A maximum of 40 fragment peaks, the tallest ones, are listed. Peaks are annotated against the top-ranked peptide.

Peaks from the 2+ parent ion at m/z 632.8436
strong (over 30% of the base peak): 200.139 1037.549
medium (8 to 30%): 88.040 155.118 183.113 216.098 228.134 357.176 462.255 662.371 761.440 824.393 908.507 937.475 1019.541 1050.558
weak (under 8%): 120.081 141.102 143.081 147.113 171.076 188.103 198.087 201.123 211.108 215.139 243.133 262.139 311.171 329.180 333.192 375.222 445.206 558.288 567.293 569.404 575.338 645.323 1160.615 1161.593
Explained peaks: 147.11 is y1 +K | 262.14 is y2 +D | 375.22 is y3 +I | 462.26 is y4 +S | 575.34 is y5 +I | 662.37 is y6 +S | 761.44 is y7 +V | 908.51 is y8 +F | 1037.55 is y9 +E | 228.13 is b2 +NI | 357.18 is b3 +E | 1019.54 is y9-H2O | 211.11 is b2-NH3 | 200.14 is a2 | 329.18 is a3 | 183.11 is SI-H2O internal | 201.12 is SI internal | 215.14 is IE-CO internal | 243.13 is IE internal | 88.04 is immonium D | 120.08 is immonium F
Candidate: NIEFVSISIDK
Conf.: very strong, 99%
Modified residues: none
Elemental formula: C57H93N13O19
Calculated monoisotopic mass: 1263.6711 Da
Precursor error: +1.2 ppm
Matched intensity: 75%
Cleavages seen: 9 of 10
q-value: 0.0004
Neutral mass: 1263.673 Da
Order not shown by the fragments: N1-I2

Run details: The sample comes from Flavobacterium johnsoniae. Sample conditions: strain: CJ1827 (streptomycin-resistant derivative of ATCC 17061); material: cell lysate; medium: Casitone Yeast Extract (CYE); extract: anti-GFP co-immunoprecipitation after DSSO cross-linking. The proteins underwent trypsin digestion. Instrument | Q Exactive Plus. Peaks come from MaxQuant's processed lists, in which most multiply charged fragments are given as 1+.